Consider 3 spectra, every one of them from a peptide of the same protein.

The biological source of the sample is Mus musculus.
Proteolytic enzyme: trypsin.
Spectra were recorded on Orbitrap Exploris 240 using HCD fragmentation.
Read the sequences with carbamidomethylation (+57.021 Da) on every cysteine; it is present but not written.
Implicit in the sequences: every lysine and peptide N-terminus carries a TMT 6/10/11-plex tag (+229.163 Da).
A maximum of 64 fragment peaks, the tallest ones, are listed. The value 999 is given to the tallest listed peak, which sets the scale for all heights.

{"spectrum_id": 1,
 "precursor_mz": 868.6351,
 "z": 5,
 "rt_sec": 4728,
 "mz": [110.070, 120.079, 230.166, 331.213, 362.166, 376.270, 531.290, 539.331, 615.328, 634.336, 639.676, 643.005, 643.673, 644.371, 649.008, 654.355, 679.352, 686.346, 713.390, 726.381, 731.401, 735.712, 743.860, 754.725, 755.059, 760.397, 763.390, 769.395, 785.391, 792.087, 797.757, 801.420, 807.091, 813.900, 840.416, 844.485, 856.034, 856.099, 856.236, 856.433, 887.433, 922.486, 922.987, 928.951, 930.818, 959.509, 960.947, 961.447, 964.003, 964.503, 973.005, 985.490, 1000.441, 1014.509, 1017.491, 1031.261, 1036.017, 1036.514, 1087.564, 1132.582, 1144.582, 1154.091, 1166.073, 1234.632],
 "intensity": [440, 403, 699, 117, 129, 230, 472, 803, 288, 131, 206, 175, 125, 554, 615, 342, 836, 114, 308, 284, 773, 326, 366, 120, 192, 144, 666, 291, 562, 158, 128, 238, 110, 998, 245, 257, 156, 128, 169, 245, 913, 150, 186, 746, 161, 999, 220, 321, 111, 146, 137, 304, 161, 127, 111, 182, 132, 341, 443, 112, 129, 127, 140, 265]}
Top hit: TAELSLDQFHDKTPYTIM[+15.9949]FGPDKCGEDYK 99%
Marked peaks: 110.070 is Imm-H; 120.079 is Imm-F; 230.166 is intact tag; 331.213 is b1; 362.166 is int. TPY; 376.270 is y1; 531.290 is b3; 539.331 is y2; 615.328 is b12 3+; 644.371 is b4; 649.008 is b13 3+; 654.355 is y3; 679.352 is y7 2+; 686.346 is b10 2+; 713.390 is b5-H2O; 731.401 is b5; 735.712 is b15 3+; 743.860 is b11 2+; 769.395 is b16 3+; 785.391 is y9 2+; 807.091 is b17 3+; 813.900 is y10 2+; 840.416 is y5; 844.485 is b6; 856.099 is b18 3+; 856.433 is b18 3+ M+1; 887.433 is y11 2+; 922.486 is b12 2+; 922.987 is b12 2+ M+1; 928.951 is y12-CH4SO 2+; 959.509 is b7; 960.947 is y12 2+; 961.447 is y12 2+ M+1; 964.003 is b13-H2O 2+; 964.503 is b13-NH3 2+; 973.005 is b13 2+; 985.490 is y13-CH4SO 2+; 1000.441 is y6; 1017.491 is y13 2+; 1087.564 is b8; 1144.582 is b16-H2O 2+; 1234.632 is b9

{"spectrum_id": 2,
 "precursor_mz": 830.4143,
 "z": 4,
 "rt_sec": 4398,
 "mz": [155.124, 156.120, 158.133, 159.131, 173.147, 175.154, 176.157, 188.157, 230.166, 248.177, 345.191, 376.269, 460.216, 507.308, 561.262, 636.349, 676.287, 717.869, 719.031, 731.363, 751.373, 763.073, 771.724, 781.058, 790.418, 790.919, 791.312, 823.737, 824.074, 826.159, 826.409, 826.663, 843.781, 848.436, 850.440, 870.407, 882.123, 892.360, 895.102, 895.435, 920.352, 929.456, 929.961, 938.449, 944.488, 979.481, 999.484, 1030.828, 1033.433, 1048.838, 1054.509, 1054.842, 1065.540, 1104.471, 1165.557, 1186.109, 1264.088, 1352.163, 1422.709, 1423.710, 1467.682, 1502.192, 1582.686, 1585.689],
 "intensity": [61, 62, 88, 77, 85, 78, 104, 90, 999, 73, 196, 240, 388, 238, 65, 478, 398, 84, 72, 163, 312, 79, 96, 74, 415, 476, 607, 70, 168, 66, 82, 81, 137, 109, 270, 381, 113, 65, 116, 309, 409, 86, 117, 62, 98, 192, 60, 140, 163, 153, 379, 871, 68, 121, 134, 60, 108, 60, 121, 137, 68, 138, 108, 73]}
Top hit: DDTDDEIAKYDGKWEVDEMK 99%
Marked peaks: 230.166 is intact tag; 345.191 is b1; 376.269 is y1; 460.216 is b2; 507.308 is y2; 561.262 is b3; 636.349 is y3; 676.287 is b4; 731.363 is b9 2+; 751.373 is y4; 790.418 is y9 2+; 790.919 is y9 2+ M+1; 791.312 is b5; 823.737 is b15 3+; 824.074 is b15 3+ M+1; 826.159 is precursor-NH3 4+; 826.409 is precursor-NH3 4+ M+1; 826.663 is precursor-NH3 4+ M+2; 850.440 is y5; 870.407 is b11 2+; 892.360 is a6; 895.102 is b17 3+; 895.435 is b17 3+ M+1; 920.352 is b6; 929.456 is y11 2+; 929.961 is y11 2+ M+1; 979.481 is y6; 1033.433 is b7; 1104.471 is b8; 1165.557 is y7

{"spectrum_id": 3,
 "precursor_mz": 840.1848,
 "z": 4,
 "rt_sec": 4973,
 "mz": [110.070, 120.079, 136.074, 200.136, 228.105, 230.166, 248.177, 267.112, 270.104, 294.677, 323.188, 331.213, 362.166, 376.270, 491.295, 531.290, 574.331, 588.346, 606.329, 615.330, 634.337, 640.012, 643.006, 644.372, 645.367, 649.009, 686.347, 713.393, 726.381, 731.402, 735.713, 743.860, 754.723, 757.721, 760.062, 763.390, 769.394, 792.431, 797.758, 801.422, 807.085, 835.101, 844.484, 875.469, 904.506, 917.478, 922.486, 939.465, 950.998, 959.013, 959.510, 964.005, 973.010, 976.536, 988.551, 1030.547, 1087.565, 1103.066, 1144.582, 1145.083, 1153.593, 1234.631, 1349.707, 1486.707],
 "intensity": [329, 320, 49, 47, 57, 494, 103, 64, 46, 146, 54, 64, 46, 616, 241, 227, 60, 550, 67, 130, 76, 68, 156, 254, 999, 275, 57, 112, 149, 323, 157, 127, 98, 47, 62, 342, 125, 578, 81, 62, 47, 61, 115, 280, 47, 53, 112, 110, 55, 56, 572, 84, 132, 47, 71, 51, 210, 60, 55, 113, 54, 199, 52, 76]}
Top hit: TAELSLDQFHDKTPYTIM[+15.9949]FGPDK 99%
Marked peaks: 110.070 is Imm-H; 120.079 is Imm-F; 136.074 is Imm-Y; 230.166 is intact tag; 270.104 is int. GPD; 294.677 is y3 2+; 323.188 is y4 2+; 331.213 is b1; 362.166 is int. TPY; 376.270 is y1; 491.295 is y2; 531.290 is b3; 574.331 is int. DKT; 588.346 is y3; 615.330 is b12 3+; 644.372 is b4; 645.367 is y4; 649.009 is b13 3+; 686.347 is b10 2+; 713.393 is b5-H2O; 731.402 is b5; 735.713 is b15 3+; 743.860 is b11 2+; 757.721 is y15 3+; 769.394 is b16 3+; 792.431 is y5; 807.085 is b17 3+; 844.484 is b6; 875.469 is y6-CH4SO; 922.486 is b12 2+; 939.465 is y6; 959.510 is b7; 964.005 is b13-H2O 2+; 973.010 is b13 2+; 988.551 is y7-CH4SO; 1087.565 is b8; 1103.066 is b15 2+; 1144.582 is b16-H2O 2+; 1145.083 is b16-NH3 2+; 1153.593 is y8; 1234.631 is b9; 1349.707 is y10-CH4SO; 1486.707 is b11

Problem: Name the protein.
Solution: Calnexin (Canx, P35564).

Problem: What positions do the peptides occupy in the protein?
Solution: DDTDDEIAKYDGKWEVDEMK (92-111), TAELSLDQFHDKTPYTIMFGPDK (172-194), TAELSLDQFHDKTPYTIMFGPDKCGEDYK (172-200).

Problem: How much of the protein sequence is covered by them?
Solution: 49 of 591 residues covered (8%).